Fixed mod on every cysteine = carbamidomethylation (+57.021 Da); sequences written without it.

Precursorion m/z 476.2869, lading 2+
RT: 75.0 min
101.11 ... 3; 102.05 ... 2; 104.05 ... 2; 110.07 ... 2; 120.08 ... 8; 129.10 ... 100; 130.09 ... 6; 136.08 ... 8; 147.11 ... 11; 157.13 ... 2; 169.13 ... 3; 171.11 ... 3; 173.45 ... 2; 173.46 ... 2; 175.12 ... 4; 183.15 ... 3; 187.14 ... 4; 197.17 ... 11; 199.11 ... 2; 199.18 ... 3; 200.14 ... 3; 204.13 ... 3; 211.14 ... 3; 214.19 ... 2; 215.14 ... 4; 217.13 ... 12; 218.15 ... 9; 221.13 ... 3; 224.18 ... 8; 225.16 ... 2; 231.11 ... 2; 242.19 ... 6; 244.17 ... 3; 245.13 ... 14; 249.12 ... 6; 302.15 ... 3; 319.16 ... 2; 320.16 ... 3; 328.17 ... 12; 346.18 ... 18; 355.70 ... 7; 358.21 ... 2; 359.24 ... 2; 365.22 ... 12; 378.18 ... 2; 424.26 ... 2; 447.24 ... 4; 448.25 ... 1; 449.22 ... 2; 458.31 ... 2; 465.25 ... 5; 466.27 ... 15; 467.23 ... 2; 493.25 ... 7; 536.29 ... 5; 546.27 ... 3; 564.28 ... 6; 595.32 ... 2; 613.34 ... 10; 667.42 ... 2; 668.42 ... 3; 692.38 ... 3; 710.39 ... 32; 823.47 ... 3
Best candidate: KLPFTFAK
Chance of being right: 0.50
Not ruled out: KIPFTFAK (0.50)
Leucine and isoleucine cannot be told apart here.
Fragment ions (best match): 147.11 [y1], 218.15 [y2], 365.22 [y3], 466.27 [y4], 613.34 [y5], 710.39 [y6], 355.70 [y6 2+], 823.47 [y7], 242.19 [b2], 129.10 [y1-H2O], 130.09 [y1-NH3], 200.14 [y2-H2O], 448.25 [y4-H2O], 595.32 [y5-H2O], 692.38 [y6-H2O], 224.18 [b2-H2O], 225.16 [b2-NH3], 101.11 [a1], 214.19 [a2], 302.15 [int TFA-H2O], 320.16 [int TFA], 328.17 [int PFT-H2O], 346.18 [int PFT], 358.21 [int LPF], 467.23 [int FTFA], 493.25 [int PFTF], 564.28 [int PFTFA], 120.08 [imm(F)]

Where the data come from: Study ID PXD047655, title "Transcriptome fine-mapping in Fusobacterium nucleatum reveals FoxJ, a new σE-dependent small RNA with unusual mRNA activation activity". The sample originates from Fusobacterium nucleatum subsp. nucleatum ATCC 23726. Sample conditions: strain: ATCC 23726; material: cells; genome: NZ_CP028109.1. Digestion protease: trypsin. Mass spectrometer: Orbitrap Fusion. Fragmentation method: HCD.